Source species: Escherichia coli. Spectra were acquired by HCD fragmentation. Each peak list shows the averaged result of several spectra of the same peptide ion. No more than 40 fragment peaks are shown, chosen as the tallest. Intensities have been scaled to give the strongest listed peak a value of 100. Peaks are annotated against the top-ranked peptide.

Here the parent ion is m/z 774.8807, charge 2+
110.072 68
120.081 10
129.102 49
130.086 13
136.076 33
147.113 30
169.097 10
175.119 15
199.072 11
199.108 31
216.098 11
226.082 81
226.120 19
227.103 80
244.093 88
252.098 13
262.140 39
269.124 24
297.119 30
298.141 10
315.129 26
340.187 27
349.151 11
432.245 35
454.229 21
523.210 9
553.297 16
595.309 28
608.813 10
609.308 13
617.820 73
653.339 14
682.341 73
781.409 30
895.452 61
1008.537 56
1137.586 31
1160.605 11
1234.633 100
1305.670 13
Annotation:
147.113	y(1)
262.140	y(2)
432.245	y(4)
595.309	y(5)
682.341	y(6)
781.409	y(7)
895.452	y(8)
1008.537	y(9)
1137.586	y(10)
1234.633	y(11)
617.820	y(11)(2+)
1305.670	y(12)
653.339	y(12)(2+)
244.093	b(2)
315.129	b(3)
129.102	y(1)-H2O
130.086	y(1)-NH3
608.813	y(11)-H2O(2+)
609.308	y(11)-NH3(2+)
226.082	b(2)-H2O
297.119	b(3)-H2O
523.210	b(5)-H2O
216.098	a(2)
169.097	int AP
199.108	int PE-CO
227.103	int PE
298.141	int APE
340.187	int PEL
454.229	int PELN
553.297	int PELNV
136.076	imm Y
Shortlist:
* ENAPELNVSYGIDK | 99%
Modifications: none; Chemical formula: C67H105N17O25; Intensity explained: 86%; Stretches of unproven order: E1-N2, G11-I12